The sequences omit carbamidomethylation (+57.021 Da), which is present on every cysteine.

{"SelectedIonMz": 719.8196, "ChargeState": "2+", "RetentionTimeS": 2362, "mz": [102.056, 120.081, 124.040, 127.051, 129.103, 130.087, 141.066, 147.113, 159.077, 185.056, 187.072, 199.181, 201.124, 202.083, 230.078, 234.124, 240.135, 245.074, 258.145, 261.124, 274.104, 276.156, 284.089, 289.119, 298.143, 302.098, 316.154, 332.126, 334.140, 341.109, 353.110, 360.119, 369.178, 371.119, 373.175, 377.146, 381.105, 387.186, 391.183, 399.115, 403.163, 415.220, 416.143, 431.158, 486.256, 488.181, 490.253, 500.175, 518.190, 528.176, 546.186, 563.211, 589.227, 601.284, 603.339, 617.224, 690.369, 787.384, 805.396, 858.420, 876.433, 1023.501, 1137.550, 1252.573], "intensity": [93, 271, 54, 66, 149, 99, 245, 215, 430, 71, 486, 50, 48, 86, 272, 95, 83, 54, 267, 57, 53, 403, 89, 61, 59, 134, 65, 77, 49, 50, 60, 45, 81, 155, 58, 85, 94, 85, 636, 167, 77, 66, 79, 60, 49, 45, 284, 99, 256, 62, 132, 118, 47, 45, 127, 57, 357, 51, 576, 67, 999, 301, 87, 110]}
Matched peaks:
147.11 y1 +K
276.16 y2 +E
391.18 y3 +D
490.25 y4 +V
603.34 y5 +L
690.37 y6 +S
805.40 y7 +D
876.43 y8 +A
1023.50 y9 +F
1137.55 y10 +N
1252.57 y11 +D
187.07 b2 +GE
302.10 b3 +D
416.14 b4 +N
563.21 b5 +F
129.10 y1-H2O
130.09 y1-NH3
258.15 y2-H2O
373.18 y3-H2O
787.38 y7-H2O
858.42 y8-H2O
284.09 b3-H2O
399.12 b4-NH3
546.19 b5-NH3
617.22 b6-NH3
159.08 a2
274.10 a3
201.12 int. SL
202.08 int. DN-CO
230.08 int. DN
298.14 int. DSL-H2O
316.15 int. DSL
334.14 int. FAD
377.15 int. DNF
387.19 int. ADSL
415.22 int. DSLV
102.06 Imm-E
120.08 Imm-F
Best match: GEDNFADSLVDEK
Estimated confidence: 99%
Intensity explained: 78%; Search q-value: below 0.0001; Taxon: Gibberella zeae; Neutral mass: 1437.625 Da

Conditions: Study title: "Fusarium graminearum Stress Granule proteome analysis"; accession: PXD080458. The sample originates from Fusarium graminearum. The study characterises heat shock-induced stress granule-like structures in the wheat pathogen Fusarium graminearum, using purification followed by RNA-seq and proteomics. Proteins in the stress granule-enriched fraction were compared with whole-cell lysate under heat shock to find putative stress granule components, such as the mRNA export factor FgYra1. Cleavage enzyme: trypsin. What were the spectra measured on? Q Exactive.